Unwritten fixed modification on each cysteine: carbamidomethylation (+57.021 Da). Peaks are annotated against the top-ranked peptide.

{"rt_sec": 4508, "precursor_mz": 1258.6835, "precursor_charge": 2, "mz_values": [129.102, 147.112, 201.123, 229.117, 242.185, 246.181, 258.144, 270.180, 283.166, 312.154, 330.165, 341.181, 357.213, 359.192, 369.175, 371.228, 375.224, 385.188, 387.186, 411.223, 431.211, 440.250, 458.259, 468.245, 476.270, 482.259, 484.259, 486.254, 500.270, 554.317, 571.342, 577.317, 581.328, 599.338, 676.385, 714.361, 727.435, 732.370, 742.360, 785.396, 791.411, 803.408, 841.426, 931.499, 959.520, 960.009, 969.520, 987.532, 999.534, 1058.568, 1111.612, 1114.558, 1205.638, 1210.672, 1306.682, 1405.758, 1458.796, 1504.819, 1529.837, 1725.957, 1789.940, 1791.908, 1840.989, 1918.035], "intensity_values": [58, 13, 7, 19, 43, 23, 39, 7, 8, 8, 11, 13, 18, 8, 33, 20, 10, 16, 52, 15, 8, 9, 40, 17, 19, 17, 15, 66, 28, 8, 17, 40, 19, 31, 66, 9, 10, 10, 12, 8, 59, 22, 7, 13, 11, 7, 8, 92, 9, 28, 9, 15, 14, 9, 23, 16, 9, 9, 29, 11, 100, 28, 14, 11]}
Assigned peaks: 147.112 y1, 246.181 y2, 375.224 y3, 476.270 y4, 577.317 y5, 676.385 y6, 791.411 y7, 987.532 y9, 1058.568 y10, 1205.638 y11, 1306.682 y12, 1405.758 y13, 1504.819 y14, 1789.940 y17, 1918.035 y18, 959.520 y18++, 229.117 b2, 330.165 b3, 387.186 b4, 486.254 b5, 599.338 b6, 727.435 b7, 1111.612 b11, 1210.672 b12, 1458.796 b14, 1529.837 b15, 1725.957 b17, 1840.989 b18, 129.102 y1-H2O, 357.213 y3-H2O, 458.259 y4-H2O, 969.520 y9-H2O, 312.154 b3-H2O, 369.175 b4-H2O, 468.245 b5-H2O, 581.328 b6-H2O, 201.123 a2, 359.192 a4, 571.342 a6, 242.185 int. LK, 258.144 int. TGV, 270.180 int. GVL, 371.228 int. TGVL, 385.188 int. PGMV, 411.223 int. PVN[Deamidated]V, 431.211 int. VTTE, 484.259 int. PGMVV
Leading candidate: VETGVLKPGMVVTFAPVN[Deamidated]VTTEVK
Confidence: 0.99
Competing matches: none close
PTMs: deamidation on N18
Molecular formula: C114H190N26O35S
Mass error: -3.3 ppm
Intensity explained: 84%
Bond coverage: 19 of 23
From protein: Elongation factor 1-alpha 1 (Eef1a1, P10126)
Species: Mus musculus
Residues whose order the peaks leave open: V1-E2, P8-M10, P16-V17

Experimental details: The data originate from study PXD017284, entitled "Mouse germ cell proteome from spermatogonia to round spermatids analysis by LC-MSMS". The sample was sourced from Mus musculus. The enzyme used for digestion was trypsin. Note that the data were acquired on Q Exactive HF with HCD fragmentation.